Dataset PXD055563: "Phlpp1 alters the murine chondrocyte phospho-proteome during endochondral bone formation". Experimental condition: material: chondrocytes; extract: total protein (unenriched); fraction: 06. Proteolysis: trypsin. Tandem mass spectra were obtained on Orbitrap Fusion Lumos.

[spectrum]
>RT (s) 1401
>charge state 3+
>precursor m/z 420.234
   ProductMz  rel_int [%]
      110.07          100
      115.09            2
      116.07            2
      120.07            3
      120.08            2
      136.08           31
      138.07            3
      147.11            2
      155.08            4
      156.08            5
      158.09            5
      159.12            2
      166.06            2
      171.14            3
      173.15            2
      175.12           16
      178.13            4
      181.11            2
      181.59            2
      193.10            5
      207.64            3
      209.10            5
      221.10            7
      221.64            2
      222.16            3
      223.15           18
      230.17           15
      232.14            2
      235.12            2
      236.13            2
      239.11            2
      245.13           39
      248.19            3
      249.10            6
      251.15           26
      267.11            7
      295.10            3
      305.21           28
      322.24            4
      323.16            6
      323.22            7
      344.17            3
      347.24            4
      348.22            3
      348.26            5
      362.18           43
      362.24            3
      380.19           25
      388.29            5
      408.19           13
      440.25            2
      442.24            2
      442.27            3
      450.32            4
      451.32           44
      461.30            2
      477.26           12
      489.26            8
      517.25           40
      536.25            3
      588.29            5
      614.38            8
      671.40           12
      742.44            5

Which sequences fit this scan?
- HLEHAGYK[TMTpro] (0.99)

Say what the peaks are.
mz,ion
110.07,immonium H
136.08,immonium Y
181.11,int. HA-CO
209.10,int. HA
223.15,a2+
239.11,int. EH-CO
249.10,int. EH-H2O
251.15,b2+
267.11,int. EH
305.21,whole tag
323.16,b6++
362.18,b3-H2O+
380.19,b3+
440.25,y5++
451.32,y1+
489.26,a4+
517.25,b4+
588.29,b5+
614.38,y2+
671.40,y3+
742.44,y4+